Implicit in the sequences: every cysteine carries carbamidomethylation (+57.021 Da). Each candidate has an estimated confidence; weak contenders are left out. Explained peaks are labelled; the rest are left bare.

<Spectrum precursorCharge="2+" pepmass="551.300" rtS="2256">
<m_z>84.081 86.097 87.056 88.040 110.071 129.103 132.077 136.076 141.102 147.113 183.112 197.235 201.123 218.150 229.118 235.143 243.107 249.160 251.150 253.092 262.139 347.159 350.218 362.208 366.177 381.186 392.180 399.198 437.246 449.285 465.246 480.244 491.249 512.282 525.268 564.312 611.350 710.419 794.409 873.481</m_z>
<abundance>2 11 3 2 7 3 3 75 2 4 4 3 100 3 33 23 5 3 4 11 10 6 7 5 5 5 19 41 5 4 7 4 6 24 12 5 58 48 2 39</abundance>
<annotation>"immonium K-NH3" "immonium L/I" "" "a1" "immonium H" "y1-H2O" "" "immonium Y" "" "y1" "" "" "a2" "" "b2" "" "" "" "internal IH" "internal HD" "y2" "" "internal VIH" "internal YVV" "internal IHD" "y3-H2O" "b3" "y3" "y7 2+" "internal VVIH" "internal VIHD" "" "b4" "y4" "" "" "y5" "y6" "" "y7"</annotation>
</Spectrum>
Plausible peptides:
1. DLYVVIHDK (prob. 99%)
Explained intensity: 87%
Bonds covered: 7 of 8
Order not shown by the fragments: D1-L2

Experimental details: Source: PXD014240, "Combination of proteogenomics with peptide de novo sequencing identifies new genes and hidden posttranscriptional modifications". Sample: Sordaria macrospora. Conditions of this sample: strain: R19027 (wild type); genotype: wild type; genome: PRJNA391581; material: mycelium; time: 7 days; medium: BMM liquid medium; method: trypsin digestion, pH 8. Digestion was done with trypsin.